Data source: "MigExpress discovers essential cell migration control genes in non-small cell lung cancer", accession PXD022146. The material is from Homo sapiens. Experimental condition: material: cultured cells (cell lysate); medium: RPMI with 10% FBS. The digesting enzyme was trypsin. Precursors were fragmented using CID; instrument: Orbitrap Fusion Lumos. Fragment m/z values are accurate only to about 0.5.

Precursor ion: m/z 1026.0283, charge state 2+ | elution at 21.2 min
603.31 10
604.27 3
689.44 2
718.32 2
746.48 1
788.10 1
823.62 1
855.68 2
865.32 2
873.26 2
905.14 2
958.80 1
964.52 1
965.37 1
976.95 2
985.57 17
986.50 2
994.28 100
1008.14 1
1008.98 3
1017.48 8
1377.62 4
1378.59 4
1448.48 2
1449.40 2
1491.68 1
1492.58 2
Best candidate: NQVAM(ox)NPTNTVFDAK(tmt)R
Confidence: 90%
Modifications: oxidation on M5 and a TMT 6/10/11-plex tag on K15; From protein: Heat shock cognate 71 kDa protein (HSPA8, P11142); Position in protein: 57-72; Species: Homo sapiens; Measured neutral mass: 2050.042 Da; Order taken from the database: N1-Q2, A4-N6, P7-F12, A14-R16
Peak assignments:
y3	603.31
y3 M+1	604.27
y4	718.32
y13^2	855.68
y14^2	905.14
y10	1377.62